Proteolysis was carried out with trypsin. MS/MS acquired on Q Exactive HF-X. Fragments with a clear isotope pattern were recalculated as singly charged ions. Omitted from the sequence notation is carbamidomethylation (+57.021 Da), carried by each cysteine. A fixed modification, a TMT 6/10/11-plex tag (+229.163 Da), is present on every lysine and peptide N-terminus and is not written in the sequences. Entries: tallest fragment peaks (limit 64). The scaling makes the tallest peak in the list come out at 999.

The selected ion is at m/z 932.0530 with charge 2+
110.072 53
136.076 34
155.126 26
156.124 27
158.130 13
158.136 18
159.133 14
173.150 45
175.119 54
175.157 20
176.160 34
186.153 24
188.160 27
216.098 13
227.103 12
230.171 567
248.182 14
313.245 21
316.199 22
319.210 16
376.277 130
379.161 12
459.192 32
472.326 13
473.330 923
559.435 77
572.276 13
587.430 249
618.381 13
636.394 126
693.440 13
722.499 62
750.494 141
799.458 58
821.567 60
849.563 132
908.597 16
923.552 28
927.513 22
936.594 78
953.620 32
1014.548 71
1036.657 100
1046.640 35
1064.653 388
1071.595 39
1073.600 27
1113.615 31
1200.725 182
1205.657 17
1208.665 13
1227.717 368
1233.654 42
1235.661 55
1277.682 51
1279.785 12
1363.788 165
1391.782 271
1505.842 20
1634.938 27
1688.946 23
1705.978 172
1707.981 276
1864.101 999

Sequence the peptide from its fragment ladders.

The precursor ion (m/z 932.0530, charge 2+) has a neutral mass of 1862.091 Da.

y ions read from the C-terminal end; the starting point is water plus a proton (19.018):
y1 376.277: +357.259 = K(+229.16)
y2 473.330: +97.053 = P
y3 636.394: +163.064 = Y
y4 799.458: +163.064 = Y
y5 927.513: +128.055 = Q
y6 1014.548: +87.035 = S
y7 1113.615: +99.067 = V
From the last y ion up to MH+: 749.48 = a gap that may be K(+229.16) + Y, after taking off the terminal +229.16 (this step gives no order)

The b series is read from the N-terminus and starts from a proton (1.007):
b1 587.430: +586.423 = K(+229.16) with the terminal +229.16
b2 750.494: +163.064 = Y
b3 849.563: +99.069 = V
b4 936.594: +87.031 = S
b5 1064.653: +128.059 = Q
b6 1227.717: +163.064 = Y
End of the b ladder to MH+ - H2O: 617.37 = a gap, left open

Peptide matched to the spectrum: KYVSQYYPK, computed mass 1862.091 Da.

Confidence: 99%
Fragment annotation:
376.277: y1
473.330: y2
636.394: y3
799.458: y4
927.513: y5
1014.548: y6
1113.615: y7
587.430: b1
750.494: b2
849.563: b3
936.594: b4
1064.653: b5
1227.717: b6
618.381: y3-H2O
1046.640: b5-H2O
559.435: a1
722.499: a2
821.567: a3
908.597: a4
1036.657: a5
216.098: SQ internal
379.161: SQY internal
136.076: imm. Y
230.171: cleaved tag